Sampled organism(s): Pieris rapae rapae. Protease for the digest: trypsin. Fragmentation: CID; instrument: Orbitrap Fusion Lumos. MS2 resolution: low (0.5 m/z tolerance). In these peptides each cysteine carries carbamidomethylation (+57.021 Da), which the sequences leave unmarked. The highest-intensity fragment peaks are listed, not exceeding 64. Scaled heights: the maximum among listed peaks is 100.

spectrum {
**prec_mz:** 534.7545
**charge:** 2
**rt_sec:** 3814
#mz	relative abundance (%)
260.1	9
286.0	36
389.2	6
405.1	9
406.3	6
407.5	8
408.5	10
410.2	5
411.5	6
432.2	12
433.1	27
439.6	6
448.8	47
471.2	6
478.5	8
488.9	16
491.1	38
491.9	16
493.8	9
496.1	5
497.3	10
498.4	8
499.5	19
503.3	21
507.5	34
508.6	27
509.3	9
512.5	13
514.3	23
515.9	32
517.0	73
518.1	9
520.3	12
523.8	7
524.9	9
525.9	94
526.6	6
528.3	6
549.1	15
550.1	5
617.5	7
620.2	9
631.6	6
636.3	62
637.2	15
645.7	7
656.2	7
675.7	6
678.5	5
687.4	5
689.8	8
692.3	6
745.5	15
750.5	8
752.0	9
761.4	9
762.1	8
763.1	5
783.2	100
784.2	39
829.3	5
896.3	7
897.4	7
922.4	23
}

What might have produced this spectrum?
* GDIFSCELK [almost certain]

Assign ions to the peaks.
260.1 (y2), 389.2 (y3), 549.1 (y4), 636.3 (y5), 783.2 (y6), 896.3 (y7), 448.8 (y7 2+), 286.0 (b3), 433.1 (b4), 520.3 (b5), 922.4 (b8), 525.9 (prec-H2O 2+), 550.1 (y4 13C), 637.2 (y5 13C), 784.2 (y6 13C)

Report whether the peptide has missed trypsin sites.
None present.

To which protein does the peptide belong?
L-serine deaminase (PIBRA_LOCUS12612, A0A9P0XJL6, Pieris brassicae), residues 820 to 828 (shared; other genes: 1).

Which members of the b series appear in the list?
b3, b4, b5 and b8.